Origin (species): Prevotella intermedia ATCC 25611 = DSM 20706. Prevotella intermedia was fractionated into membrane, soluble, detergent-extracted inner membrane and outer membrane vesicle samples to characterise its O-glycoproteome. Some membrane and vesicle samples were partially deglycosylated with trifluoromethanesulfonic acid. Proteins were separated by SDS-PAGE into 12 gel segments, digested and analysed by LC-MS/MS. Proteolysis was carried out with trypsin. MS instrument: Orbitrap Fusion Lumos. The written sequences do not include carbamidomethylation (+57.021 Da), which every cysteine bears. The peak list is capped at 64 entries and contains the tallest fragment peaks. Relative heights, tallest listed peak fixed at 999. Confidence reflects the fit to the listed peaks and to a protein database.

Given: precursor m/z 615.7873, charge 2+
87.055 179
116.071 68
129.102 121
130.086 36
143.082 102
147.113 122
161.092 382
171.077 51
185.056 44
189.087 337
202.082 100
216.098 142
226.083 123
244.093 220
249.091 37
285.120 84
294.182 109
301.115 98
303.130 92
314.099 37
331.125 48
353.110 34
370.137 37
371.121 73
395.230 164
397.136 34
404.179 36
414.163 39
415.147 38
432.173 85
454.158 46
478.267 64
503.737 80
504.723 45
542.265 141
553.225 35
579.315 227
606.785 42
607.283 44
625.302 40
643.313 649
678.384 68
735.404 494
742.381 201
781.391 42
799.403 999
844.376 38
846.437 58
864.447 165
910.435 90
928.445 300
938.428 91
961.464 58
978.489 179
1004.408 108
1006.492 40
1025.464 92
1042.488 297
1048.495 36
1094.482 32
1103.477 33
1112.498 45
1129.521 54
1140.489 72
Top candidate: TSNEGVTM[Oxidation]TFK 0.99
PTMs: oxidation on M8; Share of listed intensity explained: 85%; Cleavages seen: 10 of 10; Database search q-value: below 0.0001; Order not shown by the fragments: none
Fragment annotation: 87.055: imm. N; 129.102: y1-H2O; 130.086: y1-NH3; 147.113: y1; 161.092: a2; 171.077: b2-H2O; 189.087: b2; 202.082: int(SN); 216.098: int(NE-CO); 226.083: int(NE-H2O); 244.093: int(NE); 249.091: int(TM[Oxidation]); 285.120: b3-H2O; 294.182: y2; 301.115: int(NEG); 303.130: b3; 331.125: int(SNE); 395.230: y3; 404.179: a4; 414.163: b4-H2O; 415.147: b4-NH3; 432.173: b4; 478.267: y4-CH4SO; 542.265: y4; 579.315: y5-CH4SO; 606.785: precursor-H2O²⁺; 607.283: precursor-H2O²⁺ M+1; 625.302: y5-H2O; 643.313: y5; 678.384: y6-CH4SO; 735.404: y7-CH4SO; 742.381: y6; 781.391: y7-H2O; 799.403: y7; 864.447: y8-CH4SO; 910.435: y8-H2O; 928.445: y8; 978.489: y9-CH4SO; 1025.464: y9-NH3; 1042.488: y9; 1112.498: y10-NH3; 1129.521: y10